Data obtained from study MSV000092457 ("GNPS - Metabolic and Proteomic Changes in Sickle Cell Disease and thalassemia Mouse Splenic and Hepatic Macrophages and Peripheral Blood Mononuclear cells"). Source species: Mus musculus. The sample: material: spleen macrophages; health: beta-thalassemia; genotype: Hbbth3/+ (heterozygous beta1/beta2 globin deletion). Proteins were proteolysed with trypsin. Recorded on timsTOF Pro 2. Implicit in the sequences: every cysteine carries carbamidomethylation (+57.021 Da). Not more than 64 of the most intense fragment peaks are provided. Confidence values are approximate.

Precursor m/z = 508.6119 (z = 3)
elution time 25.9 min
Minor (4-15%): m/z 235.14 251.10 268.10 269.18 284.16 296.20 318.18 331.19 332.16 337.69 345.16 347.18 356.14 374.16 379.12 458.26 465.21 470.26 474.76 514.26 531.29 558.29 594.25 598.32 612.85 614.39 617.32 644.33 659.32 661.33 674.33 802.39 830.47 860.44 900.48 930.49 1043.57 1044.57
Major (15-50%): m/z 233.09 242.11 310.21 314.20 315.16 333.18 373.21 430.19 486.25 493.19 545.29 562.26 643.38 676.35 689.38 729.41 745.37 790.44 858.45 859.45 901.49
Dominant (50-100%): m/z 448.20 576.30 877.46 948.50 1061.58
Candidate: VYSILASTLKDEGK
ID confidence: secure
Other candidates: none found
Calculated monoisotopic mass: 1522.8243 Da; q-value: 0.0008; Neutral mass: 1522.814 Da
Ion assignments: y3 (333.18); y4 (448.20); y5 (576.30); y6 (689.38); y7 (790.44); y8 (877.46); y9 (948.50); y9^2+ (474.76); y10 (1061.58); y10^2+ (531.29); y3-18 (315.16); y4-18 (430.19); y5-18 (558.29); y8-18 (859.45); y8-17 (860.44); y9-18 (930.49); y10-18 (1043.57); b3-18 (332.16); a2 (235.14); internal SIL-18 (296.20); internal SIL (314.20); internal LAST (373.21); internal TLKD (458.26); internal LKDE (486.25); y10-18 13C (1044.57)